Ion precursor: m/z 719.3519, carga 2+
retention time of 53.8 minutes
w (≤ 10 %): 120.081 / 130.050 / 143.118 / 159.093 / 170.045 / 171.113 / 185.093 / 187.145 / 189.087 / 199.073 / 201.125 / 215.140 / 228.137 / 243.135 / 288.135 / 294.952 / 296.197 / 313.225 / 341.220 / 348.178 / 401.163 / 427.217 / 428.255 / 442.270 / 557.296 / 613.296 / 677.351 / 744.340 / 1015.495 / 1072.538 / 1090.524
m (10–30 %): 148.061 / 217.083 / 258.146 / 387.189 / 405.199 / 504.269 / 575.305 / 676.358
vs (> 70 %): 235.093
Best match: LETTWMTAVGLSE - confident
Elemental formula: C63H100N14O22S; Calculated mass: 1436.6857 Da; Matched intensity: 87%; Bonds covered: 8 of 12; Protein: Diablo IAP-binding mitochondrial protein (DIABLO, Q9NR28); Taxon: Homo sapiens; Order not shown by the fragments: L1-E2, T3-M6
Fragment ions: 148.061 (y1), 235.093 (y2), 348.178 (y3), 405.199 (y4), 504.269 (y5), 575.305 (y6), 676.358 (y7), 243.135 (b2), 1090.524 (b10), 130.050 (y1-H2O), 217.083 (y2-H2O), 387.189 (y4-H2O), 557.296 (y6-H2O), 427.217 (b4-H2O), 613.296 (b5-H2O), 744.340 (b6-H2O), 1015.495 (b9-H2O), 215.140 (a2), 143.118 (internal AV-CO), 171.113 (internal AV), 201.125 (internal LS), 228.137 (internal AVG), 258.146 (internal GLS), 288.135 (internal TW), 341.220 (internal AVGL), 159.093 (immonium W)

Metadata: Sample species: Homo sapiens. The experiment used HCD for fragmentation.